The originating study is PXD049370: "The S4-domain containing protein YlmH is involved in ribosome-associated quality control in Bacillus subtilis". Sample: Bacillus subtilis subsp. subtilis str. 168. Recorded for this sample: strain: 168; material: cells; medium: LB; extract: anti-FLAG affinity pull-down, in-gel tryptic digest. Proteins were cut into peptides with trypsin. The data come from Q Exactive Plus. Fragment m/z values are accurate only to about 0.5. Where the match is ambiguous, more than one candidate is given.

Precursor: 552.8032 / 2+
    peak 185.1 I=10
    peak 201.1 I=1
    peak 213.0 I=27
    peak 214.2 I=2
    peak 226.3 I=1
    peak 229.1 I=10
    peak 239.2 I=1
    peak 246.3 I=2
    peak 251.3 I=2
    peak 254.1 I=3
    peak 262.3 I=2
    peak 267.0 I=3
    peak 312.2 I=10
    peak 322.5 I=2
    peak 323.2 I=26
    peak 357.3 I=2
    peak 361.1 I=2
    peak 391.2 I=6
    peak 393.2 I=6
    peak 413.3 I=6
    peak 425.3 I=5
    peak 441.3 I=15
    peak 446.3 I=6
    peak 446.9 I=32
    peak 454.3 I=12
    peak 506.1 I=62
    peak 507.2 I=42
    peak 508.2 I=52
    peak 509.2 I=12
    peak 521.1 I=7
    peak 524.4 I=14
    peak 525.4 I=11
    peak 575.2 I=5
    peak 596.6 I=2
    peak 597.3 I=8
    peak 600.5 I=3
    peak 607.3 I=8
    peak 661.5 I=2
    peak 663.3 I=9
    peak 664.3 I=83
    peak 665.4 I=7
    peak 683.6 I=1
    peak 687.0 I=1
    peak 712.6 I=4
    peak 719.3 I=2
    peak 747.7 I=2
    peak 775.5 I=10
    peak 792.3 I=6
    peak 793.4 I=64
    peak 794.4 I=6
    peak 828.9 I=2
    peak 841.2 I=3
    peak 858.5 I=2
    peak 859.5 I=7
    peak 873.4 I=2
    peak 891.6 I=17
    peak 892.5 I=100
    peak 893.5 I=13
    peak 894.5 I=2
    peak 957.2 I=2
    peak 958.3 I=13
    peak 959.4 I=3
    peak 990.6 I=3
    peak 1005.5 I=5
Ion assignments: {"892.5": "y8", "664.3": "y6", "793.4": "y7", "508.2": "y4", "446.9": "y8++", "441.3": "b4", "893.5": "y8 isotope", "509.2": "y4 isotope", "312.2": "b3", "185.1": "a2", "229.1": "y2-NH3", "607.3": "y5", "597.3": "b6", "859.5": "b8", "665.4": "y6 isotope", "413.3": "a4", "393.2": "y3", "794.4": "y7 isotope", "1005.5": "y9"}
Proposed peptide: VLVEGVN[+0.9840]M[+15.9949]VK (confidence 0.99)
Calculated monoisotopic mass: 1103.5896 Da | Source protein: Large ribosomal subunit protein uL24 (rplX, P0CI78) | Taxon: Bacillus subtilis | Precursor neutral mass: 1103.592 Da | Stretches of unproven order: V9-K10